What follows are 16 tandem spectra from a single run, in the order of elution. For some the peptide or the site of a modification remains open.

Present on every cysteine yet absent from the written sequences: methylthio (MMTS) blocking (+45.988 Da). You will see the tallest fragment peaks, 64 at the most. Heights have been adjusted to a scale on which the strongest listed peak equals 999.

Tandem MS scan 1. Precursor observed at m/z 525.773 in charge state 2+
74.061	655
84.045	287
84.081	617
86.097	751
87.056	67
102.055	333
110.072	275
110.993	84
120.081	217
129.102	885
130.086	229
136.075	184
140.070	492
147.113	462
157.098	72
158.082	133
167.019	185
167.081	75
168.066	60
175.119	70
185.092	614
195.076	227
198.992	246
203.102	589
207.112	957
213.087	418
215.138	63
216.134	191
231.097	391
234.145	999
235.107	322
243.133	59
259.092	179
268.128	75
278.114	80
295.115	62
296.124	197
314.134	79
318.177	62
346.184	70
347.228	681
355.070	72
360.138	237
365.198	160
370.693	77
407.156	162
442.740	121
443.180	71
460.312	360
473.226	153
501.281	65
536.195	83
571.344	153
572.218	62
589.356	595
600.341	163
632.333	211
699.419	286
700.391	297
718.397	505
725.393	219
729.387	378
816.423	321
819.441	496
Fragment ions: 147.113: y1+ +K, 234.145: y2+ +S, 347.228: y3+ +L, 460.312: y4+ +I, 589.356: y5+ +E, 718.397: y6+ +E, 819.441: y7+ +T, 231.097: b2+ +ET, 129.102: y1-H2O+, 130.086: y1-NH3+, 216.134: y2-H2O+, 571.344: y5-H2O+, 700.391: y6-H2O+, 213.087: b2-H2O+, 314.134: b3-H2O+, 443.180: b4-H2O+, 572.218: b5-H2O+, 102.055: a1+, 203.102: a2+, 215.138: internal-EI-CO, 243.133: internal-EI, 259.092: internal-EE, 360.138: internal-TEE, 473.226: internal-TEEI, 74.061: immonium T, 84.045: immonium E-H2O, 84.081: immonium K-NH3, 86.097: immonium L/I
Putative IDs:
* ETTEEILSK with an M+1 precursor (very strong, 99%)
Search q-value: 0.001
Source protein: Probable serine/threonine-protein kinase HSL1 (HSL1, P34244)
Location: 1208-1216
Order not fixed by the main ion series: E1-T2

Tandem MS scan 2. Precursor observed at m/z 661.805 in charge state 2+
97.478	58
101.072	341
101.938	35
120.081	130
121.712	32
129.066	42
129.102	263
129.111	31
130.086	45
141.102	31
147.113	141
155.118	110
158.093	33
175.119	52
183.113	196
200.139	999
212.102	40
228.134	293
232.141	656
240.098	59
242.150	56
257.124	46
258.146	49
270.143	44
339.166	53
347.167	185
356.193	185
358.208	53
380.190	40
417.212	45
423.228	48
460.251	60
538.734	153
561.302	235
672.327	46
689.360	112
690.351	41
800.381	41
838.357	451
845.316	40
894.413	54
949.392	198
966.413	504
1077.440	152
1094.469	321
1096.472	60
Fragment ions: 175.119: y1+ +R, 232.141: y2+ +G, 347.167: y3+ +D, 460.251: y4+ +L, 561.302: y5+ +T, 689.360: y6+ +Q, 838.357: y7+ +C, 966.413: y8+ +Q, 1094.469: y9+ +Q, 228.134: b2+ +NL, 356.193: b3+ +Q, 158.093: y1-NH3+, 672.327: y6-NH3+, 949.392: y8-NH3+, 1077.440: y9-NH3+, 538.734: y9-H2O++, 339.166: b3-NH3+, 200.139: a2+, 242.150: internal-LQ, 257.124: internal-QQ, 101.072: immonium Q
Putative IDs:
* NLQQCQTLDGR with an M+1 precursor (very strong, 99%)
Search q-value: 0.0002
Source protein: Homothallic switching endonuclease (HO, P09932)
Location: 113-123
Order not fixed by the main ion series: N1-L2

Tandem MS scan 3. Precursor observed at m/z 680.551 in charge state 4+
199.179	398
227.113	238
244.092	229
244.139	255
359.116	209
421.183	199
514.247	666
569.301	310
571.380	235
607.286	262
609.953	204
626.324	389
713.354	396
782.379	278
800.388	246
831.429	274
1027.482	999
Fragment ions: 1027.482: y8+, 514.247: y8++, 607.286: y9++ +W, 244.139: b2+ +SR, 569.301: b5+ +PLD, 626.324: b6+ +G, 713.354: b7+ +S, 800.388: b8+ +S, 227.113: b2-NH3+, 782.379: b8-H2O+, 244.092: internal-NE, 359.116: internal-DNE
Putative IDs:
* SRPLDGSSTDNEMDWPQEHEM(ox)IK with an M+1 precursor (strong, 85%)
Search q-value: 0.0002
Source protein: Ribosome quality control complex subunit 2 (RQC2, Q12532)
Location: 976-998
Order not fixed by the main ion series: S1-R2, P3-D5, T9-D14, P16-K23

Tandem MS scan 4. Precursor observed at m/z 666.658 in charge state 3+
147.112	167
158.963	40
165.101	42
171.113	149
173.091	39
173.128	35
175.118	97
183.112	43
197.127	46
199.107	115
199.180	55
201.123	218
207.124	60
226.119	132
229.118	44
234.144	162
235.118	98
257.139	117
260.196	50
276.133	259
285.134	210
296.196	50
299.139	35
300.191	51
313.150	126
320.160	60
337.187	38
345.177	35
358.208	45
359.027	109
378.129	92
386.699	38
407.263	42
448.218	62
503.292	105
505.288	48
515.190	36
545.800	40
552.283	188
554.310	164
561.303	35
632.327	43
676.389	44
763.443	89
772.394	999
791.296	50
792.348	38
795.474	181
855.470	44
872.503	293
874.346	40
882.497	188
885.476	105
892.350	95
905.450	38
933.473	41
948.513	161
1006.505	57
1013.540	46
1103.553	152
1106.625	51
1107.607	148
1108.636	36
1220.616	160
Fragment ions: 147.112: y1+ +K, 234.144: y2+ +S, 676.389: y6+, 872.503: y8+ +PV, 505.288: y9++ +H, 1106.625: y10+ +P, 285.134: b2+ +HF, 515.190: b4+ +N(deam)D, 791.296: b6+ +FE, 892.350: b7+ +T, 345.177: y3-H2O+, 173.091: y3-H2O++, 855.470: y8-NH3+, 874.346: b7-H2O+, 257.139: a2+, 296.196: internal-PVV, 300.191: internal-VVT, 378.129: internal-FN(deam)D
Putative IDs:
* HFN(deam)DFETPHPVVTIESK (strong, 95%)
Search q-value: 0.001
Source protein: Low-affinity Fe(2+) transport protein (FET4, P40988)
Location: 324-340
Order not fixed by the main ion series: H1-F2, N3-D4, F5-E6, P10-V11, V12-E15

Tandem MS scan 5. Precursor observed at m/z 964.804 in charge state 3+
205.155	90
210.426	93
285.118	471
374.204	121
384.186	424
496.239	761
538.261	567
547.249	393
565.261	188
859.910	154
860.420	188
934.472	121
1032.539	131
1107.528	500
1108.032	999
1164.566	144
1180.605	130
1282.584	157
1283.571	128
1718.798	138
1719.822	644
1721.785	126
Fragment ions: 538.261: y4+, 1282.584: y11+, 1719.822: y15+, 860.420: y15++, 1108.032: y20++, 1164.566: y21++ +I, 565.261: b6+, 285.118: b4-H2O+, 384.186: b5-H2O+, 547.249: b6-H2O+, 374.204: internal-YIP, 496.239: internal-PPTAE
Putative IDs:
* SGASVYIPPTAEPPKDNSN(deam)LSLDAYER (very weak, 30%)
* SGASVYIPPTAEPPKDN(deam)SNLSLDAYER (very weak, 25%)

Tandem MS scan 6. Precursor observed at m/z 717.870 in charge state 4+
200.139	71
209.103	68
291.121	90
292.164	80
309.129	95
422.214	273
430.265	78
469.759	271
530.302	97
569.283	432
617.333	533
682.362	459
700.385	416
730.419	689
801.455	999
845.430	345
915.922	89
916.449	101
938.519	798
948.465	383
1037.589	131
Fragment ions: 530.302: y4+, 617.333: y5+ +S, 730.419: y6+ +I, 801.455: y7+ +A, 938.519: y8+ +H, 469.759: y8++, 1037.589: y9+ +V, 309.129: b3+ +HGN, 422.214: b4+ +L, 569.283: b5+ +F, 682.362: b6+ +L, 845.430: b7+ +Y, 291.121: b3-H2O+, 209.103: internal-HA, 292.164: internal-YK
Putative IDs:
* HGNLFLYKDDSQNANLVHAISLQNR with an M+1 precursor (moderate, 80%)
* HGNLFLYKDDSQN(deam)ANLVHAISLQNR (very weak, 5%)
Source protein: Nucleus-vacuole junction protein 2 (NVJ2, Q06833)
Location: 138-162

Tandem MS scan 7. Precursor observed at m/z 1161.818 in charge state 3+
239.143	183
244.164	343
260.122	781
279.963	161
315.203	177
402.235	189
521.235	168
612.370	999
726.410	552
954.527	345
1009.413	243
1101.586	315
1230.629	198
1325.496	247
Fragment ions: 244.164: y2+ +PK, 315.203: y3+ +A, 402.235: y4+ +S, 612.370: y6+ +PI, 726.410: y7+ +N, 954.527: y9+ +DL, 1101.586: y10+ +F, 1230.629: y11+ +E, 521.235: b4+, 1009.413: b8+
Putative IDs:
* KYNDTEEEMNAM(ox)DYEEEDEFDLNPISAPK with an M+1 precursor (weak, 60%)
* KYNDTEEEM(ox)NAMDYEEEDEFDLNPISAPK with an M+1 precursor (very weak, 30%)
Source protein: Peptide transporter PTR2 (PTR2, P32901)
Location: 554-582

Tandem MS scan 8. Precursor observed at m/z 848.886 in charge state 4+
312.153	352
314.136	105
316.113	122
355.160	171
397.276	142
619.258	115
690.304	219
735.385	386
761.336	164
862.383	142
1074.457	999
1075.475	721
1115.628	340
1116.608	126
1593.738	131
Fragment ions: 619.258: y5+, 690.304: y6+ +A, 761.336: y7+ +A, 862.383: y8+ +T, 1074.457: y10+ +PD, 1593.738: b15+, 312.153: internal-PVD, 316.113: internal-EGE
Putative IDs:
* IGPFADASYKEGEVEPVDM(ox)YTPDTAADEEAR with an M+3 precursor (weak, 60%)

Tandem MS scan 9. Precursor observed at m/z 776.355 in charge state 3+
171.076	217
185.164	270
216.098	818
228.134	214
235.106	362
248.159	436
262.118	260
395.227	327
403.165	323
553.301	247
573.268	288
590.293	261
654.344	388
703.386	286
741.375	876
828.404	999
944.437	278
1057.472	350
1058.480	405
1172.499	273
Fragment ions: 248.159: y2+ +TK, 395.227: y3+ +F, 553.301: y5+ +SA, 654.344: y6+ +T, 741.375: y7+ +S, 828.404: y8+ +S, 1057.472: y10+ +ND, 1172.499: y11+ +D, 216.098: b2+ +TN, 590.293: b5+ +FNL, 703.386: b6+ +L, 573.268: b5-NH3+, 228.134: internal-NL, 235.106: internal-FS, 262.118: internal-NF, 1058.480: y10+ isotope
Putative IDs:
* TNFNLLDFSTDNDSSTSAFTK with an M+2 precursor (very strong, 98%)
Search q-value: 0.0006
Source protein: Glutathione transferase 3 (GTT3, P39996)
Location: 137-157
Order not fixed by the main ion series: T1-N2, F3-L5, D7-T10, N12-D13, S17-A18, T20-K21

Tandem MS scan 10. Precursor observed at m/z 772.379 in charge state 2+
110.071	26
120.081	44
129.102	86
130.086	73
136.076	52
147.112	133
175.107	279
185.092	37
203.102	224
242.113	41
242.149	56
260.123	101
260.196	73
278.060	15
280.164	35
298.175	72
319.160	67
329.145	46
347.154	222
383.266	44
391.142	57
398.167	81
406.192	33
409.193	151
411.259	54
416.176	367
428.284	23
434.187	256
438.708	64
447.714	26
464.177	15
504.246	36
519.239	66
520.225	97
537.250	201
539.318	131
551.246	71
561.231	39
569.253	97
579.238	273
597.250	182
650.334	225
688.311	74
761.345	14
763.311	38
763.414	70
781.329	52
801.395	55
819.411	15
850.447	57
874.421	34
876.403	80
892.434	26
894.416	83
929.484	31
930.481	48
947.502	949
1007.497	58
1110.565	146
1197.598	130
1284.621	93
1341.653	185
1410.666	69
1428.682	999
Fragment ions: 147.112: y1+ +K, 260.196: y2+ +I, 1197.598: y10+, 1284.621: y11+ +S, 1341.653: y12+ +G, 203.102: b2+ +TT, 260.123: b3+ +G, 347.154: b4+ +S, 129.102: y1-H2O+, 130.086: y1-NH3+, 185.092: b2-H2O+, 242.113: b3-H2O+, 329.145: b4-H2O+, 175.107: a2+, 319.160: a4+
Putative IDs:
* TTGSMSN(deam)KSNM(ox)KIK (weak, 45%)
* TTGSMSNKSN(deam)M(ox)KIK (very weak, 20%)
* TTGSSMNKSN(deam)M(ox)KIK (very weak, 5%)

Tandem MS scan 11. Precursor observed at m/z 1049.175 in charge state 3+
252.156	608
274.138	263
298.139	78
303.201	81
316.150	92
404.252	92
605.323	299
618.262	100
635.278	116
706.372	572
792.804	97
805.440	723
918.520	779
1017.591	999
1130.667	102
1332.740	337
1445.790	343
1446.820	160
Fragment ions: 303.201: y3+ +GVK, 404.252: y4+ +T, 605.323: y6+ +NS, 706.372: y7+ +T, 805.440: y8+ +V, 918.520: y9+ +I, 1017.591: y10+ +V, 1130.667: y11+ +I, 1332.740: y13+ +DS, 635.278: b6+, 298.139: internal-LDS-H2O, 316.150: internal-LDS
Putative IDs:
* FTGSNQSN(deam)GSM(ox)QDQTVLDSIVIVTNSTGVK with an M+1 precursor (moderate, 65%)
* FTGSNQSNGSM(ox)QDQTVLDSIVIVTNSTGVK with an M+2 precursor (very weak, 10%)

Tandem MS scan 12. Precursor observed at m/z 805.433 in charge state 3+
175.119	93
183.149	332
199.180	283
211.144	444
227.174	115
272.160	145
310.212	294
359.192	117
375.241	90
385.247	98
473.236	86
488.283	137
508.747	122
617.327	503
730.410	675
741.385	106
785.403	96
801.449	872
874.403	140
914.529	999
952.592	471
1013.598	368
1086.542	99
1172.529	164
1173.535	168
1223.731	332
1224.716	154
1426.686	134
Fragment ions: 488.283: y5+, 617.327: y6+ +E, 730.410: y7+ +I, 801.449: y8+ +A, 914.529: y9+ +I, 1013.598: y10+ +V, 1223.731: y12+ +PL, 227.174: b2+ +LL, 874.403: b9+, 741.385: b8-H2O+, 1172.529: b13-H2O+, 1173.535: b13-NH3+, 199.180: a2+, 183.149: internal-PL-CO, 211.144: internal-PL, 310.212: internal-PLV
Putative IDs:
* LLN(deam)GSSSVDAASSPLVIAIENGGIK with an M+1 precursor (strong, 90%)
Source protein: Histidine permease (HIP1, P06775)
Location: 348-372
Order not fixed by the main ion series: N3-D9, A10-S13, P14-L15, N21-K25

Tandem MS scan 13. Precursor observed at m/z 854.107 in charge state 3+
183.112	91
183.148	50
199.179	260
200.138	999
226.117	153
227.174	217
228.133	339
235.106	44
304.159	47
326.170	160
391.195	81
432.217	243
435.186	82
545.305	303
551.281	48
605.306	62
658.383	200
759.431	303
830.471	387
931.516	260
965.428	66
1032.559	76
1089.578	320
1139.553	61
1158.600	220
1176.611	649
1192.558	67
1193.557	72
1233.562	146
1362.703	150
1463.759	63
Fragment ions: 304.159: y2+ +ER, 432.217: y3+ +Q, 545.305: y4+ +L, 658.383: y5+ +L, 759.431: y6+ +T, 830.471: y7+ +A, 931.516: y8+ +T, 1032.559: y9+ +T, 1089.578: y10+ +G, 1176.611: y11+ +S, 1362.703: y13+ +SV, 1463.759: y14+ +T, 228.133: b2+ +NI, 391.195: b3+ +Y, 1158.600: y11-H2O+, 965.428: b9-H2O+, 200.138: a2+, 199.179: internal-LL-CO, 227.174: internal-LL, 235.106: internal-SF, 435.186: internal-YGVD
Putative IDs:
* NIYGVDSFSLTSVSGTTATLLQER with an M+1 precursor (very strong, 99%)
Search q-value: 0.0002
Order not fixed by the main ion series: N1-I2, G4-L10, S12-V13, E23-R24

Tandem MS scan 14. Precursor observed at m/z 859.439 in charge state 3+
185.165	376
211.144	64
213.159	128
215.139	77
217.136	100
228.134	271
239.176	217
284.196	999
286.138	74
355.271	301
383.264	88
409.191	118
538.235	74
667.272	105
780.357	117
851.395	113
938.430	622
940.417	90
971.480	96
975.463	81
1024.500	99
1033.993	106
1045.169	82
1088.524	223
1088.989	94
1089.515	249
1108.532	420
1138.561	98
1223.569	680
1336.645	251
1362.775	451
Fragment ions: 409.191: y3+ +CLK, 538.235: y4+ +E, 667.272: y5+ +E, 780.357: y6+ +L, 851.395: y7+ +A, 938.430: y8+ +S, 1108.532: y10+ +GI, 1223.569: y11+ +N(deam), 1336.645: y12+ +L, 284.196: b3+ +LGL, 383.264: b4+ +V, 1088.524: y19-H2O++, 355.271: a4+, 185.165: internal-LV-CO, 213.159: internal-LV, 228.134: internal-VQ, 286.138: internal-LN(deam)G
Putative IDs:
* LGLVQTQNEKELN(deam)GISALEECLK (strong, 90%)
Source protein: Peroxisomal targeting signal receptor (PEX5, P35056)
Location: 353-375
Order not fixed by the main ion series: L1-L3, Q5-E11, G14-I15, C21-K23

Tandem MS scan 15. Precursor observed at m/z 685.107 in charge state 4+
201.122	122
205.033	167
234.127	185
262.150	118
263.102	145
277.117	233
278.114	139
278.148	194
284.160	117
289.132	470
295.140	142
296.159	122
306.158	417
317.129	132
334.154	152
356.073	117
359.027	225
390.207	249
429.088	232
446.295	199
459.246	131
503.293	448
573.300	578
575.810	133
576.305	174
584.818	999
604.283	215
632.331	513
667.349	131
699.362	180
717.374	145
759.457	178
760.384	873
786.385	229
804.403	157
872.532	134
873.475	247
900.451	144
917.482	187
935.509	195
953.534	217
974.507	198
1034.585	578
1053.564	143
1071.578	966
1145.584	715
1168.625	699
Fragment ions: 262.150: y2+ +SR, 390.207: y3+ +Q, 503.293: y4+ +I, 632.331: y5+ +E, 760.384: y6+ +Q, 873.475: y7+ +L, 1071.578: y9+ +PT, 1168.625: y10+ +P, 584.818: y10++, 604.283: b5+, 717.374: b6+ +I, 804.403: b7+ +S, 917.482: b8+ +L, 459.246: b8++, 1145.584: b10+ +LD, 573.300: b10++, 1053.564: y9-H2O+, 575.810: y10-H2O++, 576.305: y10-NH3++, 699.362: b6-H2O+, 786.385: b7-H2O+, 201.122: internal-IS, 263.102: internal-DF, 277.117: internal-FE, 278.148: internal-PPT-H2O, 296.159: internal-PPT
Putative IDs:
* EHVHTISLLDFFEPPTLQEIQSR with an M+1 precursor (very strong, 99%)
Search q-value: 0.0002
Source protein: tRNA (adenine(58)-N(1))-methyltransferase non-catalytic subunit TRM6 (GCD10, P41814)
Location: 294-316
Order not fixed by the main ion series: E1-T5, L9-D10, F11-E13, P15-T16, S22-R23

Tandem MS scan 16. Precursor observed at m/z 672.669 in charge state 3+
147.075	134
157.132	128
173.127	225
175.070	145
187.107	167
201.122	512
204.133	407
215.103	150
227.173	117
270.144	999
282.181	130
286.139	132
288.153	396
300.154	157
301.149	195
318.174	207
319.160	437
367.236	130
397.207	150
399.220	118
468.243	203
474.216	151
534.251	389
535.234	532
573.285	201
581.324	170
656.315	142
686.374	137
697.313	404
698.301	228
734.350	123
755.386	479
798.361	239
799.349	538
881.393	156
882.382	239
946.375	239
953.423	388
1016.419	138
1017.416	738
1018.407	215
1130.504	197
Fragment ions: 204.133: y2+ +GK, 319.160: y3+ +N(deam), 535.234: y5+ +SE, 698.301: y6+ +Y, 799.349: y7+ +T, 946.375: y8+ +M(ox), 1017.416: y9+ +A, 1130.504: y10+ +L, 175.070: b2+ +SS, 288.153: b3+ +L, 474.216: b5+ +AD, 573.285: b6+ +V, 686.374: b7+ +L, 187.107: y2-NH3+, 301.149: y3-H2O+, 882.382: y8-CH4SO+, 953.423: y9-CH4SO+, 270.144: b3-H2O+, 755.386: b8-H2O+, 147.075: a2+, 173.127: internal-SL-CO, 201.122: internal-SL, 215.103: internal-DV, 227.173: internal-IL, 286.139: internal-ADV, 300.154: internal-LAD, 399.220: internal-LADV
Putative IDs:
* SSLADVLSILAM(ox)TYSEN(deam)GK (strong, 90%)
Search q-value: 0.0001
Source protein: 26S proteasome regulatory subunit RPN1 (RPN1, P38764)
Location: 113-131
Order not fixed by the main ion series: A4-D5, S8-I9, S15-E16, G18-K19

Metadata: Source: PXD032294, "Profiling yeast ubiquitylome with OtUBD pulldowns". Sample: Saccharomyces cerevisiae. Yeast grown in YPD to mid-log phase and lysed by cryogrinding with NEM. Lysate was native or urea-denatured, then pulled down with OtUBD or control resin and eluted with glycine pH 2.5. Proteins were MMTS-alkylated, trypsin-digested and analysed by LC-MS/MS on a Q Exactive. Conditions of this sample: material: whole cell lysate, affinity pulldown eluate; medium: YPD; time: mid-exponential phase. The protein sample was treated with trypsin for digestion. Instrument for these spectra: Q Exactive.